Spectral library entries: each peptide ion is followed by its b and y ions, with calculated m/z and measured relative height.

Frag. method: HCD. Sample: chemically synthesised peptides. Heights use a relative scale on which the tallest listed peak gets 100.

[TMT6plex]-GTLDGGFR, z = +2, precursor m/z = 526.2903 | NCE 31
#1 175.119=14 <y1>
#2 287.192=3 <b1>
#3 388.239=6 <b2>
#4 436.230=100 <y4>
#5 501.323=12 <b3>
#6 551.257=13 <y5>
#7 616.350=87 <b4>
#8 664.341=2 <y6>
#9 673.372=6 <b5>
#10 730.393=15 <b6>
#11 765.389=3 <y7>
#12 877.462=11 <b7>

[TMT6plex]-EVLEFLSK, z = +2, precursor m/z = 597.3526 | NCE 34
#1 147.113=37 <y1>
#2 234.145=96 <y2>
#3 347.229=17 <y3>
#4 359.213=9 <b1>
#5 458.281=17 <b2>
#6 494.297=18 <y4>
#7 571.365=22 <b3>
#8 623.340=1 <y5>
#9 700.408=100 <b4>
#10 736.424=6 <y6>
#11 835.492=7 <y7>
#12 847.476=96 <b5>
#13 960.560=36 <b6>
#14 1047.592=12 <b7>

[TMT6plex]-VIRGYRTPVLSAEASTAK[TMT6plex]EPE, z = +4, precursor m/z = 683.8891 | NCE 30
#1 148.060=9 <y1>
#2 245.113=100 <y2>
#3 299.716=1 <b3++>
#4 374.156=3 <y3>
#5 401.729=1 <y5++>
#6 424.598=1 <b9+++>
#7 452.253=2 <y6++>
#8 462.292=2 <b10+++>
#9 487.809=1 <b6++>
#10 491.303=5 <b11+++>
#11 514.982=9 <b12+++>
#12 557.996=56 <b13+++>
#13 581.675=50 <b14+++>
#14 610.686=28 <b15+++>
#15 636.393=1 <b9++>
#16 644.369=9 <b16+++>
#17 668.048=4 <b17+++>
#18 692.935=2 <b10++>
#19 731.414=17 <y4>
#20 736.451=3 <b11++>
#21 771.970=4 <b12++>
#22 787.134=29 <b18+++>
#23 802.451=14 <y5>
#24 830.148=60 <b19+++>
#25 836.491=18 <b13++>
#26 872.009=10 <b14++>
#27 903.498=6 <y6>
#28 915.525=6 <b15++>
#29 966.049=2 <b16++>
#30 990.531=4 <y7>
#31 1061.568=1 <y8>